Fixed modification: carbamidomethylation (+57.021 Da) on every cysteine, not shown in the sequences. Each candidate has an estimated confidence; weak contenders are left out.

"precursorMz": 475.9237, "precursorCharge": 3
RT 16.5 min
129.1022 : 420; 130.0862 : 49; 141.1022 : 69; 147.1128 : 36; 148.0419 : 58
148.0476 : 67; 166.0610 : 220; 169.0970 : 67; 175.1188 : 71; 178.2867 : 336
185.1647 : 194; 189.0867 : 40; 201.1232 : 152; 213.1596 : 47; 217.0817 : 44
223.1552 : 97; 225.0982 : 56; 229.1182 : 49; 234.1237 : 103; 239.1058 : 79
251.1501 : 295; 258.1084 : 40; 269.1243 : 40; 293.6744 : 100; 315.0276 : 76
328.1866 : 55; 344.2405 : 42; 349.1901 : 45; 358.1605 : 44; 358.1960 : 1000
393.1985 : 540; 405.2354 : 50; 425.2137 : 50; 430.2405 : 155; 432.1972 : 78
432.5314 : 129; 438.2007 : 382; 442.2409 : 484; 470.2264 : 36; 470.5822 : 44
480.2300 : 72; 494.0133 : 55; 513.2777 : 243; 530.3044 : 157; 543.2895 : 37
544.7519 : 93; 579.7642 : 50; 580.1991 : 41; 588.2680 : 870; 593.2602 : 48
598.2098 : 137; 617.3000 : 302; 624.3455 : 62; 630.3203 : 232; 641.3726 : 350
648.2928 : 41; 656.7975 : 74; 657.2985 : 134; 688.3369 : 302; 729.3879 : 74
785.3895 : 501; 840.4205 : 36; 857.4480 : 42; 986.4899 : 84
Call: RLGDAKPAGEQQR
Assignment confidence: near certain
PTMs: none
Matched intensity: 30%
Cleavages seen: 6 of 12
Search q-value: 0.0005
Protein's organism: Escherichia coli
Neutral mass: 1424.749 Da
Interpreted peaks: 175.12: y1, 617.30: y5, 688.34: y6, 785.39: y7, 393.20: y7(2+), 442.24: b4, 513.28: b5, 641.37: b6, 405.24: b8(2+), 425.21: b4-17, 624.35: b6-17, 258.11: internal-AGE

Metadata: organism=Escherichia coli. The study develops and validates false-discovery-rate estimation for protein-protein interactions identified by crosslinking mass spectrometry in E. coli. In this dataset, complexes affinity-purified from E. coli K12 strains with endogenously SPA-tagged RpoB, NusG or YacL were crosslinked with the photoactivatable crosslinker sulfo-SDA. Crosslinked peptides were separated by size exclusion and acquired per fraction in duplicate injections to map the binding site of YacL on RNA polymerase. Sample details: run type: fraction series; strain: K12; material: affinity pull-down eluate from cell lysate; genotype: SPA-tagged rpoB; treatment: anti-FLAG pull-down, bait RpoB; extract: sulfo-SDA crosslinked tryptic peptides, peptide size exclusion fraction; fraction: SEC fraction 11. Enzymatic digestion was performed using trypsin. These spectra were measured on Orbitrap Fusion Lumos.